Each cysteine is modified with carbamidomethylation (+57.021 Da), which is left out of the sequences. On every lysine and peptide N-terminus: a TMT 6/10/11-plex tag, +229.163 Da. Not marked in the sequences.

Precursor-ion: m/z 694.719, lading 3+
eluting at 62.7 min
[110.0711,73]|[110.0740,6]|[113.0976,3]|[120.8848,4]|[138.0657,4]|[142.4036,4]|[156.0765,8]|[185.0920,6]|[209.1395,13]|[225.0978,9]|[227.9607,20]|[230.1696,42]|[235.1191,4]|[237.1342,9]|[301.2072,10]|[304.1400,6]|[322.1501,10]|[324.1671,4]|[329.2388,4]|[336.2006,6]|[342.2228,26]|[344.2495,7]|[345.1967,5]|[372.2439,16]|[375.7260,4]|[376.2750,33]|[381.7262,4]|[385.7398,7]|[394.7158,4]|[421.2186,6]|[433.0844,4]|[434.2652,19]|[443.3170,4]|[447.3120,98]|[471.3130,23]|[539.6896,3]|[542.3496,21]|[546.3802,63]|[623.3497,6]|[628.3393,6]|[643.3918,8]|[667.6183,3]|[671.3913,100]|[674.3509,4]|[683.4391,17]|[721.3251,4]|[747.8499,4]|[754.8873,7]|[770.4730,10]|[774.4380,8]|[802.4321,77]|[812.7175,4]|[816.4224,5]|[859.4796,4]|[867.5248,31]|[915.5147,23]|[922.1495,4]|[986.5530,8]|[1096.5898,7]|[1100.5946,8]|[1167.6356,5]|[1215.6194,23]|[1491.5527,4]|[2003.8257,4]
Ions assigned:
y1	376.2750
y2	447.3120
y3	546.3802
y4	683.4391
y4²⁺	342.2228
y5	770.4730
y5²⁺	385.7398
y6	867.5248
y6²⁺	434.2652
y8	1096.5898
y9	1167.6356
b1	301.2072
b2	372.2439
b3	471.3130
b4	542.3496
b5	671.3913
b6	802.4321
b7	915.5147
b8	986.5530
b9	1100.5946
b10	1215.6194
a2	344.2495
a3	443.3170
a6	774.4380
internal-PS	185.0920
internal-HV-CO	209.1395
internal-SH	225.0978
internal-HV	237.1342
internal-PSH-H2O	304.1400
internal-PSH	322.1501
internal-SHV	324.1671
internal-PSHV	421.2186
imm. H	110.0711
whole tag	230.1696
Peptide candidates:
- AAVAEMIANDPSHVAK - 0.99
Molecular formula: C85[13C]8H154N22[15N]2O27S
Monoisotopic mass: 2081.1345 Da
Matched intensity: 84%
Backbone bonds with an ion: 15 of 15
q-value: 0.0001
Order not fixed by the main ion series: none

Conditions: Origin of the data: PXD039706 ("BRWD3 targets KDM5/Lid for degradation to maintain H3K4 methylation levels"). The sample comes from Drosophila melanogaster. Proteins were digested with trypsin. The peptide ions were fragmented by HCD; the mass spectrometer was Orbitrap Fusion.